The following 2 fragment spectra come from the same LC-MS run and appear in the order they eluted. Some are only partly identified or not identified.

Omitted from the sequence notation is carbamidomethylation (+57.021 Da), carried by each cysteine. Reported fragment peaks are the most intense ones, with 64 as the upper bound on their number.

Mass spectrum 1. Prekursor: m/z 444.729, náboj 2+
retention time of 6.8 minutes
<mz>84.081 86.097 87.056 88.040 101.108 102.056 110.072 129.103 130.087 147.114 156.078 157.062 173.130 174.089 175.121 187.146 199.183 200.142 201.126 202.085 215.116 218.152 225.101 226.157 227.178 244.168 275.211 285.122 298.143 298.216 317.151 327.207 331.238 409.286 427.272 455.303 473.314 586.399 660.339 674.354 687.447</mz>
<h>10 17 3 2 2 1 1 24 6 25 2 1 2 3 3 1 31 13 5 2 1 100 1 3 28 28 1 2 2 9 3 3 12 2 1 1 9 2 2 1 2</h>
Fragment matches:
- 147.114: y1 +K
- 218.152: y2 +A
- 660.339: y7
- 129.103: y1-H2O
- 130.087: y1-NH3
- 201.126: a2
- 84.081: immonium K-NH3
- 87.056: immonium N
- 88.040: immonium D
- 101.108: immonium K
- 102.056: immonium E
ID: VEDANAAAK 0.35

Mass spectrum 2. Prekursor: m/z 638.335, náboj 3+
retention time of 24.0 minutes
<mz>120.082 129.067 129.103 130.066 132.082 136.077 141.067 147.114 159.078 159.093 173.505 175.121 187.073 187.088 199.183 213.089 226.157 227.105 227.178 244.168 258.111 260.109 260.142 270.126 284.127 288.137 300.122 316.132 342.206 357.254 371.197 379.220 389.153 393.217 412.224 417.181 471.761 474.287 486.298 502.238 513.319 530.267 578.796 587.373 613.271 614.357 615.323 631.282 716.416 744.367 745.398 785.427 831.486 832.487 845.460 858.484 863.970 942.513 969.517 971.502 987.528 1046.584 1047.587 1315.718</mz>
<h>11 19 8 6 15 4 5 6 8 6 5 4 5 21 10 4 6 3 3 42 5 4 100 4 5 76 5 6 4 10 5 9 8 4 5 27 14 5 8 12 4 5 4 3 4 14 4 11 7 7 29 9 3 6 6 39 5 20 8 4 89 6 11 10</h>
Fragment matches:
- 175.121: y1 +R
- 474.287: y3 +LW
- 587.373: y4 +I
- 716.416: y5 +E
- 845.460: y6 +E
- 942.513: y7 +P
- 471.761: y7++
- 1315.718: y10 +PYL
- 863.970: y14++
- 187.073: b2 +GE
- 284.127: b3 +P
- 971.502: b9
- 159.078: a2
- 136.077: immonium Y
- 159.093: immonium W
ID: GEPDAKPYLPEEILWR 0.90
Protein's organism: Saccharomyces cerevisiae
Peptide ends: one end was not made by the enzyme

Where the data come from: The analysed material came from Saccharomyces cerevisiae. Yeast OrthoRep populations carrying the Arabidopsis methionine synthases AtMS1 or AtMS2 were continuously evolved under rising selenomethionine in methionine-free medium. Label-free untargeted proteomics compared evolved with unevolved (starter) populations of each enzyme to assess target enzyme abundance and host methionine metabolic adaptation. The sample: method: nano C18 LC, Orbitrap Fusion DDA, label-free. The proteins were cleaved with trypsin. Fragmented by HCD.